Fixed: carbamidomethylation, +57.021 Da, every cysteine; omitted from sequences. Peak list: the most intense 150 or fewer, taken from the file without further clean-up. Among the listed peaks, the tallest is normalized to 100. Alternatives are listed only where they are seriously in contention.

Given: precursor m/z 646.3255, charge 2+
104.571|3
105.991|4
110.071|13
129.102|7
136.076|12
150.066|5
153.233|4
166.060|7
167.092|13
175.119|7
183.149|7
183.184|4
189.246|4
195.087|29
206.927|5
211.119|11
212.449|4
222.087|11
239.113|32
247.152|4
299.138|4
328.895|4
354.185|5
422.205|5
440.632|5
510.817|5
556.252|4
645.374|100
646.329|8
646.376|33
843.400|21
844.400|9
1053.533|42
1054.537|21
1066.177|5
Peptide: THPIPYTYGSR (confidence 90%)
Formula: C59H86N16O17
Theoretical neutral mass: 1290.6357 Da
Mass error: +0.6 ppm
Intensity explained: 38%
Cleavages seen: 3 of 10
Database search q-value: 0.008
From protein: Glucose-6-phosphate 1-dehydrogenase (G6PD, A0A671XWC8)
Taxon: Sparus aurata
Precursor neutral mass: 1290.636 Da
Residues whose order the peaks leave open: T1-H2, P3-I4, P5-S10
Marked peaks: 110.07 immonium H; 136.08 immonium Y; 175.12 y1; 211.12 a2; 239.11 b2; 422.21 y7(2+); 843.40 y7; 844.40 y7 isotope; 1053.53 y9; 1054.54 y9 isotope

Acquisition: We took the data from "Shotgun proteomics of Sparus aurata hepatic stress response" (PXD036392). Material from Sparus aurata was analysed. Conditions of this sample: material: liver; trial: overcrowding; time: 54 days. Digested with trypsin. Acquisition instrument: Q Exactive.